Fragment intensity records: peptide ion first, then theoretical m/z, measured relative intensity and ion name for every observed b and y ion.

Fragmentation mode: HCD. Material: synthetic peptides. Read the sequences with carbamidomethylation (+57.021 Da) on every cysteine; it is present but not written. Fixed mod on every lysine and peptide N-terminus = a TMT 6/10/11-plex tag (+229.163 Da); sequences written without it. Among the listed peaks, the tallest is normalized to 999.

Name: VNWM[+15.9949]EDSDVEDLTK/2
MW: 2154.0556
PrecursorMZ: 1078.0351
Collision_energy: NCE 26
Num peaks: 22
329.239 460 b1
376.276 400 y1
443.282 220 b2
477.323 300 y2
590.407 999 y3
629.361 160 b3
705.434 270 y4
776.396 90 b4
834.477 140 y5
905.439 90 b5
913.919 30 y13^2+
933.545 380 y6
1020.466 420 b6
1048.572 70 y7
1135.604 440 y8
1222.525 160 b8
1250.631 80 y9
1321.593 30 b9
1379.674 50 y10
1450.636 40 b10
1526.709 20 y11
1565.663 110 b11

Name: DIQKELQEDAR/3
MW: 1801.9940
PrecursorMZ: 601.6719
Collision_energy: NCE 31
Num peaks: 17
175.119 40 y1
246.156 589 y2
345.197 40 b1
361.183 20 y3
458.281 10 b2
472.302 20 b4^2+
536.824 60 b5^2+
586.340 10 b3
593.366 40 b6^2+
618.284 10 y5
657.395 60 b7^2+
673.367 10 y9^2+
721.916 60 b8^2+
729.909 40 y10^2+
731.368 20 y6
779.430 999 b9^2+
814.948 50 b10^2+

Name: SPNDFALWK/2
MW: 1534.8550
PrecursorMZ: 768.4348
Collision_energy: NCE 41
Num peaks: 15
317.202 709 b1
376.276 619 y1
528.298 80 b3
562.355 679 y2
643.325 999 b4
675.439 310 y3
746.476 200 y4
790.393 320 b5
861.430 400 b6
893.545 180 y5
974.514 160 b7
1008.572 50 y6
1122.615 30 y7
1160.594 20 b8
1219.667 90 y8

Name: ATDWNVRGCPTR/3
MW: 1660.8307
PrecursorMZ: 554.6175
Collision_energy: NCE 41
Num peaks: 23
175.119 719 y1
187.113 10 y3^2+
276.167 20 y2
301.207 100 b1
373.219 150 y3
373.690 30 y6^2+
402.255 90 b2
423.224 50 y7^2+
480.246 20 y8^2+
517.282 999 b3
533.250 50 y4
536.790 50 b7^2+
565.301 40 b8^2+
573.285 559 y9^2+
590.271 370 y5
630.799 20 y10^2+
645.317 160 b9^2+
681.323 40 y11^2+
693.843 20 b10^2+
703.361 160 b4
746.373 30 y6
817.404 220 b5
916.473 50 b6

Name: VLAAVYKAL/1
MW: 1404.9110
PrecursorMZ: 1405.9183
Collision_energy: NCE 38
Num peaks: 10
329.239 440 b1
442.323 300 b2
513.360 529 b3
584.397 999 b4
683.465 689 b5
723.460 280 y4
822.529 150 y5
846.529 200 b6
893.566 130 y6
1203.786 380 b7

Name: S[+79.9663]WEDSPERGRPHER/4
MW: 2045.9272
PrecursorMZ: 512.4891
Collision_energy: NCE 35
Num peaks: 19
175.119 130 y1
269.640 20 y4^2+
303.171 50 y7^3+
304.162 20 y2
376.202 20 y6^2+
378.536 20 y9^3+
397.169 20 b1
407.546 999 y10^3+
445.889 90 y11^3+
454.252 10 y7^2+
488.903 10 y12^3+
503.894 10 b10^3+
538.273 70 y4
550.929 30 y13^3+
567.300 10 y9^2+
610.816 10 y10^2+
668.329 10 y11^2+
712.290 20 b3
827.317 60 b4

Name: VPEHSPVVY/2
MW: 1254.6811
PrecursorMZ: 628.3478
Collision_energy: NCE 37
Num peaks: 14
182.081 50 y1
281.150 100 y2
329.239 519 b1
346.700 759 b4^2+
390.216 999 b5^2+
426.291 30 b2
438.742 669 b6^2+
477.271 40 y4
488.277 200 b7^2+
537.811 10 b8^2+
555.334 999 b3
692.393 340 b4
779.425 340 b5
975.546 10 b7

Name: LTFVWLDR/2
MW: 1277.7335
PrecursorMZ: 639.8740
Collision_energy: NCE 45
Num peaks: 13
175.119 999 y1
290.146 70 y2
343.254 250 b1
403.230 60 y3
444.302 350 b2
589.309 80 y4
591.370 500 b3
688.378 40 y5
690.439 340 b4
835.446 50 y6
876.518 40 b5
936.494 50 y7
1104.629 30 b7

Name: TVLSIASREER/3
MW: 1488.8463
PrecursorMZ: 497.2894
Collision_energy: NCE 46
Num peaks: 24
175.119 729 y1
295.156 10 y4^2+
304.162 470 y2
331.218 639 b1
338.672 30 y5^2+
374.191 30 y6^2+
430.286 999 b2
430.733 30 y7^2+
433.204 130 y3
474.249 50 y8^2+
530.791 70 y9^2+
543.370 689 b3
580.325 70 y10^2+
589.305 10 y4
630.402 559 b4
676.337 20 y5
743.486 50 b5
747.374 50 y6
814.524 40 b6
860.458 20 y7
901.556 20 b7
947.490 60 y8
1060.575 30 y9
1159.643 20 y10